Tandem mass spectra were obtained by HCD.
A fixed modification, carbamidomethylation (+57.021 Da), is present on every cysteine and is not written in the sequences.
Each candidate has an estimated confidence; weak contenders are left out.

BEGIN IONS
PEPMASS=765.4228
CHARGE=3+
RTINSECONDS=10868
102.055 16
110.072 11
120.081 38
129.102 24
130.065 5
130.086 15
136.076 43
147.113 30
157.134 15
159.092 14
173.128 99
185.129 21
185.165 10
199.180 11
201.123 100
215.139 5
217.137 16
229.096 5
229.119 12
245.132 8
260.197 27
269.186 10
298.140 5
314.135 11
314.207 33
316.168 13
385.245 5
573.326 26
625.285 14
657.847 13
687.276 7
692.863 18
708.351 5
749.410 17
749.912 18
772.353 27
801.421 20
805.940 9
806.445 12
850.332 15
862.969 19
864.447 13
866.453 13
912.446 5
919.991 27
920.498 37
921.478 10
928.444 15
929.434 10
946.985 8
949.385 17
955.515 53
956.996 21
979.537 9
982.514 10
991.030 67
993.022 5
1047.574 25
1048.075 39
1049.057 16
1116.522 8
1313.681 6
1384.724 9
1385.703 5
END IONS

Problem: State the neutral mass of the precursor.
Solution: Neutral mass: 2293.247 Da; formula: (m/z − 1.00728) × 3.

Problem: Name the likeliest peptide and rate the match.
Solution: SLLAANNLLAGLRGEPMPSELK
Probability correct: 99%

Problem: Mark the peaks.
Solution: y1 147.113; y2 260.197; y5 573.326; y7 801.421; y12 1313.681; y13 1384.724; y13^2 692.863; y14^2 749.410; y15^2 805.940; y16^2 862.969; y17^2 919.991; y18^2 955.515; y19^2 991.030; y20^2 1047.574; b2 201.123; b3 314.207; b4 385.245; y1-H2O 129.102; y1-NH3 130.086; y8-H2O 912.446; y18-NH3^2 946.985; y19-NH3^2 982.514; a2 173.128; internal LA-CO 157.134; internal LA 185.129; internal PSE 314.135; immonium E 102.055; y14^2+i 749.912; y15^2+i 806.445; y17^2+i 920.498; y20^2+i 1048.075

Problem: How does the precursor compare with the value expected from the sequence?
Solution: The theoretical m/z is 765.4227, which gives an error of +0.1 ppm.

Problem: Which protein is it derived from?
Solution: Glyoxylate reductase/hydroxypyruvate reductase (GRHPR, Q9UBQ7), residues 306 to 327.

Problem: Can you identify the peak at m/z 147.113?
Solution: mz=147.113; ion=y1; description=the last residue (K), charge 1+